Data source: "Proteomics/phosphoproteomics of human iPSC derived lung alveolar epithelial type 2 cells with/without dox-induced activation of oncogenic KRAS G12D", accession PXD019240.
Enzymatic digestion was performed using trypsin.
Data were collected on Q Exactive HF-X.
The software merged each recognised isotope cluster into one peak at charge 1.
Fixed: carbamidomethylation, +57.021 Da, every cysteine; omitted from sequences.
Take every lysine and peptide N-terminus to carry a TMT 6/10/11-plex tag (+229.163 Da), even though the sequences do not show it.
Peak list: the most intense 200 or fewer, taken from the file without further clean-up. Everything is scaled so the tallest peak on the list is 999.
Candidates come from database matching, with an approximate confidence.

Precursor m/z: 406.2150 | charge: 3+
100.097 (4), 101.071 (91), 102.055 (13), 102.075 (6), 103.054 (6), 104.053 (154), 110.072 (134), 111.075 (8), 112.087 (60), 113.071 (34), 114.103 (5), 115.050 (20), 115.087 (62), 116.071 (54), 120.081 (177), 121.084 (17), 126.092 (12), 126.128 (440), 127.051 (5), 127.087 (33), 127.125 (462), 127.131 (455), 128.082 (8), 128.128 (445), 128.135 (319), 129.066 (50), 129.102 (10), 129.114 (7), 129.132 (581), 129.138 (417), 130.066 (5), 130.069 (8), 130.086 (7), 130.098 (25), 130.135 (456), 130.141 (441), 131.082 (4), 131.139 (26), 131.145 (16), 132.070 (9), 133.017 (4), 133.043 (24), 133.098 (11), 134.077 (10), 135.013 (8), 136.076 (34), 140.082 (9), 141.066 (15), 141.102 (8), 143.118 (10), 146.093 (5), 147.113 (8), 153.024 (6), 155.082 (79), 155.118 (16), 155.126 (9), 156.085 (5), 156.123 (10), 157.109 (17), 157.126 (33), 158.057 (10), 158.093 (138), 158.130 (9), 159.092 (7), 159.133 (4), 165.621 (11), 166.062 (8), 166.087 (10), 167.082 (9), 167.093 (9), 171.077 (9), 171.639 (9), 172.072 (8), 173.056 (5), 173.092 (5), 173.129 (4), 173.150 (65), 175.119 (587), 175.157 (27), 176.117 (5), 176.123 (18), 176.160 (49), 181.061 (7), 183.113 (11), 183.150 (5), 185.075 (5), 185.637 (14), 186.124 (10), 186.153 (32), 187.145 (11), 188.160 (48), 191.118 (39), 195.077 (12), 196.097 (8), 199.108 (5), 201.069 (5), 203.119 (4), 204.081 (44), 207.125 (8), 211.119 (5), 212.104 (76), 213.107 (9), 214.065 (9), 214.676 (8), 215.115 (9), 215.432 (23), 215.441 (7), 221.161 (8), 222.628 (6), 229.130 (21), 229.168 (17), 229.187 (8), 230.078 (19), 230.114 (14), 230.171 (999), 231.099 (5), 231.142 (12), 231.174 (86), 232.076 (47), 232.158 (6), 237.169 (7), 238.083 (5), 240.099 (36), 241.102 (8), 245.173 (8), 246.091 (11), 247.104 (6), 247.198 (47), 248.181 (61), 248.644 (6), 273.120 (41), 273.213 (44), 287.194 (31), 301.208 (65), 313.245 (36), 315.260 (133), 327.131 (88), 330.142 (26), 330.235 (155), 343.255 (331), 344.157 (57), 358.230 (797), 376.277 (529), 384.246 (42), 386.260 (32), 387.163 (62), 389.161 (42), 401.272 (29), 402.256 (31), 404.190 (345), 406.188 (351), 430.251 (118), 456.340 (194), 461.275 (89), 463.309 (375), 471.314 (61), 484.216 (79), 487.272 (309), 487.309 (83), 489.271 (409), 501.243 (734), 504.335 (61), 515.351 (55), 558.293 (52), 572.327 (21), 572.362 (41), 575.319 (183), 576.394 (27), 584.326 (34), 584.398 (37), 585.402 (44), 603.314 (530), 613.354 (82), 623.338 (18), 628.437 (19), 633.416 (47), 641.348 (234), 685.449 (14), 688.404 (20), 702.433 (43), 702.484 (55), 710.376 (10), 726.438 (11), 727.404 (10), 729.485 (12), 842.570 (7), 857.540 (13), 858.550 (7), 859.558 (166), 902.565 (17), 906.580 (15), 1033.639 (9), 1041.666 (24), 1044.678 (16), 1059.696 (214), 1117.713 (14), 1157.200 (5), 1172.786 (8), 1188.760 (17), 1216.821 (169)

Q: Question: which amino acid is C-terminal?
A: That is arginine (R).

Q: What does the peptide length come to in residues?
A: Residue count: 9.

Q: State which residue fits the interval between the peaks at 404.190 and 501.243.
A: That is a gap of 97.053, so it matches proline (P) (residue mass 97.053).

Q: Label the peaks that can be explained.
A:
| m/z | ion |
|---|---|
| 175.119 | y1 |
| 404.190 | y4 |
| 501.243 | y5 |
| 358.230 | b1 |
| 489.271 | b2 |
| 603.314 | b3 |
| 157.109 | y1-18 |
| 158.093 | y1-17 |
| 273.120 | y2-17 |
| 330.142 | y3-17 |
| 387.163 | y4-17 |
| 484.216 | y5-17 |
| 330.235 | a1 |
| 461.275 | a2 |
| 575.319 | a3 |
| 212.104 | int(PGG) |
| 230.078 | int(GGD) |
| 327.131 | int(PGGD) |
| 101.071 | imm Q |
| 104.053 | imm M |
| 112.087 | imm R-17 |
| 129.114 | imm R |
| 230.171 | intact tag |
| 126.128 | tag reporter |
| 127.125 | tag reporter |
| 127.131 | tag reporter |
| 128.128 | tag reporter |
| 128.135 | tag reporter |
| 129.132 | tag reporter |
| 129.138 | tag reporter |
| 130.135 | tag reporter |
| 130.141 | tag reporter |
| 131.139 | tag reporter |
| 131.145 | tag reporter |
| 102.075 | imm Q M+1 |
| 176.123 | y1 M+1 |
| 213.107 | int(PGG) M+1 |
| 231.174 | intact tag M+1 |

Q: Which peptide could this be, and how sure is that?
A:
- QMNIPGGDR | high, 99%